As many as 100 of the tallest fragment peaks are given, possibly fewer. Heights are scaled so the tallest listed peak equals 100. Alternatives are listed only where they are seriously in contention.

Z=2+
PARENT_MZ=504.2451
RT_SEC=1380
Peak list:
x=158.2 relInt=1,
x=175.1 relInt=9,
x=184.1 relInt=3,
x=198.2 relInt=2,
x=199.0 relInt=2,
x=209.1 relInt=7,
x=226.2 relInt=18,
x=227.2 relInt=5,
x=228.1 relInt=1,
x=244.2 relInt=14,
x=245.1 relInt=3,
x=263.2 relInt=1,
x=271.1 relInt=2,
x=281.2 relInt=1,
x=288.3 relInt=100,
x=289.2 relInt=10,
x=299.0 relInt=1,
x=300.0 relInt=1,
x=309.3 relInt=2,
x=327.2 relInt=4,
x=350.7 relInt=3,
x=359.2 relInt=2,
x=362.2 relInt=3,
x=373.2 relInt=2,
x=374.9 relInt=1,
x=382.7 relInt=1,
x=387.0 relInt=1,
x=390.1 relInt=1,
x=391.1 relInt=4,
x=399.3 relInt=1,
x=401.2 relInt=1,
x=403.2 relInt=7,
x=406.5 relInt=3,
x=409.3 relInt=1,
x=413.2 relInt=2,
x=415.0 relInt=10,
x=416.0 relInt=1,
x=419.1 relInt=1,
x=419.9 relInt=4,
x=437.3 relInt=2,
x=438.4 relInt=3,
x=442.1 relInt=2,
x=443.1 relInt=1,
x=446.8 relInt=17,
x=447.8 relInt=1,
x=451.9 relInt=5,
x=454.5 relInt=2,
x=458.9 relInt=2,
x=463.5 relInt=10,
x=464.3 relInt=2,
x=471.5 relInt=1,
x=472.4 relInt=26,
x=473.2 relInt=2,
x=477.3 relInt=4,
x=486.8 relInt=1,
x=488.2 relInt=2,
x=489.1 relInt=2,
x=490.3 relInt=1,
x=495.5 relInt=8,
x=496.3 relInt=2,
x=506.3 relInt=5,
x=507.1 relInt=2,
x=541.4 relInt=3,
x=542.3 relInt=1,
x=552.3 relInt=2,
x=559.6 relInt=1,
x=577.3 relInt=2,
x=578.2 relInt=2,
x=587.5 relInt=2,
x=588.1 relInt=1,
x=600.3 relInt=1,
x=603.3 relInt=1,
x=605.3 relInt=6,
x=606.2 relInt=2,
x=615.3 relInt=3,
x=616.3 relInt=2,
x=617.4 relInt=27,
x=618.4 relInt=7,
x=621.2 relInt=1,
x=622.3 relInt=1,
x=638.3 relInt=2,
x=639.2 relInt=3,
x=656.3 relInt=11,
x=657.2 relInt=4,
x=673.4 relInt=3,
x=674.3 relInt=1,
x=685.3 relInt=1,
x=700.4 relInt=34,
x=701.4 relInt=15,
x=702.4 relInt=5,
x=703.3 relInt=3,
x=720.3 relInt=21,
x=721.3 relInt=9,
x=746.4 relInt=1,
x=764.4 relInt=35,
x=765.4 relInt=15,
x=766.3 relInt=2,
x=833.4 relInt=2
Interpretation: DKM[Oxidation]DVDIR, probability 0.99
Mods: oxidation on M3; Calculated monoisotopic mass: 1006.4753 Da; Mass error: +0.3 ppm; Intensity explained: 53%; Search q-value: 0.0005; Precursor neutral mass: 1006.476 Da; Order not shown by the fragments: none
Annotation:
y1	175.1
b2-H2O	226.2
b2	244.2
y2	288.3
y5^2	309.3
b3	391.1
y3	403.2
y7^2	446.8
b4	506.3
b4 isotope	507.1
a5	577.3
b5	605.3
b5 isotope	606.2
y5	617.4
y5 isotope	618.4
b6	720.3
b6 isotope	721.3
y6	764.4
y6 isotope	765.4

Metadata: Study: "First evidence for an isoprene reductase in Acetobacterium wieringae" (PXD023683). Recorded for this sample: organism: enrichment culture (Acetobacterium wieringae and Comamonas sp.); material: cells; medium: H2/bicarbonate minimal medium; treatment: no isoprene; time: 10 days. The sample was digested using trypsin. Measured on Orbitrap Fusion Lumos (HCD). Fragment m/z values are accurate only to about 0.5.